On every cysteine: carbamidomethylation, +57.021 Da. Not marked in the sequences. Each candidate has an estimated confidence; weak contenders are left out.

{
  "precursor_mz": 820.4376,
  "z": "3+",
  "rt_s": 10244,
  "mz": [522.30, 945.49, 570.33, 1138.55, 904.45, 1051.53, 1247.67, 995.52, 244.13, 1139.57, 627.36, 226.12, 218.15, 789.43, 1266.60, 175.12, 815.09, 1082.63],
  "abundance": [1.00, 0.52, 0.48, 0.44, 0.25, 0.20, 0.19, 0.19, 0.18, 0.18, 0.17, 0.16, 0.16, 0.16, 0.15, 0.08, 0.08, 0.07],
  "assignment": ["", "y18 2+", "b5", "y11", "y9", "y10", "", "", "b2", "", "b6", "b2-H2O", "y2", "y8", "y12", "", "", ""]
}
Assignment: KDNLVGPLIDKQSFDAMQGALAK
How sure: fairly high
Mods: none
Mass error: +0.8 ppm
Explained intensity: 62%
Cleavages seen: 9 of 22
Protein match: aldehyde dehydrogenase (NAD(+)) (amaB, Q88CC3)

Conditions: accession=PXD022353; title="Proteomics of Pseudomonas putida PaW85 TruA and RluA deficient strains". The biological material was derived from Pseudomonas putida KT2440. Experimental condition: strain: PaW85 (KT2440 isogenic); material: whole cells; genotype: wild type; medium: M9 glucose + casamino acids; time: mid-log phase. The digesting enzyme was trypsin. The measurements were made on LTQ Orbitrap XL.